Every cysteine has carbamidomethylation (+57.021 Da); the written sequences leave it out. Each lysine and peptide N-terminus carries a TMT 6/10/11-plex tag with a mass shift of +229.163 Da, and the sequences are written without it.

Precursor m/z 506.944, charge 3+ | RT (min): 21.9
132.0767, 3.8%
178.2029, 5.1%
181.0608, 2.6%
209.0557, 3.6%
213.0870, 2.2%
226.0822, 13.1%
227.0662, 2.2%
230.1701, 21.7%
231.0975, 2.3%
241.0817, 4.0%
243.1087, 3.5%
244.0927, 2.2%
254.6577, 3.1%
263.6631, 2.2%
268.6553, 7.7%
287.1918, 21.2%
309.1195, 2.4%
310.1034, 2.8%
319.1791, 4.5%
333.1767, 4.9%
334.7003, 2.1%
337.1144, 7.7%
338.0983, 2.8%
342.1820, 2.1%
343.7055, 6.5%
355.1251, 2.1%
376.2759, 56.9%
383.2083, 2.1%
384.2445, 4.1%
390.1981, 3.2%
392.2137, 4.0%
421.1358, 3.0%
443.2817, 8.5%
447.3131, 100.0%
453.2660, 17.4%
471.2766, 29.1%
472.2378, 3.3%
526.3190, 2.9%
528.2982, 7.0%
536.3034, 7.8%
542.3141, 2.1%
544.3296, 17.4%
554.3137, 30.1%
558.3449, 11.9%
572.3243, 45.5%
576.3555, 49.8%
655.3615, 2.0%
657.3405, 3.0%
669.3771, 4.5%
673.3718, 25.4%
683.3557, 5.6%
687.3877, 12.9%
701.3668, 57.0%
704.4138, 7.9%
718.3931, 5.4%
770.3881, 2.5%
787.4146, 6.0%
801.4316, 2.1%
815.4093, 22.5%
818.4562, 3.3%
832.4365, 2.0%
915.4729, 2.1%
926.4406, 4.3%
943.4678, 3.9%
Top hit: GPSTENQEAK
Estimated probability: 99%
Mods: only the fixed ones
Chemical formula: C58[13C]8H109N15[15N]2O23
Calculated mass: 1517.8091 Da
Matched intensity: 83%
Protein's organism: Mus musculus
Observed mass: 1517.810 Da
Residues whose order the peaks leave open: none
Marked peaks:
376.2759,y1 +K
447.3131,y2 +A
576.3555,y3 +E
704.4138,y4 +Q
818.4562,y5 +N
287.1918,b1 +G
384.2445,b2 +P
471.2766,b3 +S
572.3243,b4 +T
701.3668,b5 +E
815.4093,b6 +N
943.4678,b7 +Q
558.3449,y3-H2O
687.3877,y4-NH3
343.7055,y4-H2O++
801.4316,y5-NH3
453.2660,b3-H2O
554.3137,b4-H2O
683.3557,b5-H2O
926.4406,b7-NH3
443.2817,a3
544.3296,a4
673.3718,a5
787.4146,a6
915.4729,a7
213.0870,int TE-H2O
226.0822,int EN-H2O
231.0975,int TE
243.1087,int NQ
244.0927,int EN
230.1701,whole tag

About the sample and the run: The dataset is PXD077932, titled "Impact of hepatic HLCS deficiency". The analysed material came from Mus musculus. Conditions of this sample: run type: fraction series; material: liver; genotype: Hlcs floxed; time: 24 h fasted; tmt mix: eGFP-injected control and iCre-injected Hlcs liver knockout; fraction: 22. Enzyme: trypsin. Tandem mass spectra were obtained on Orbitrap Fusion Lumos by means of HCD fragmentation.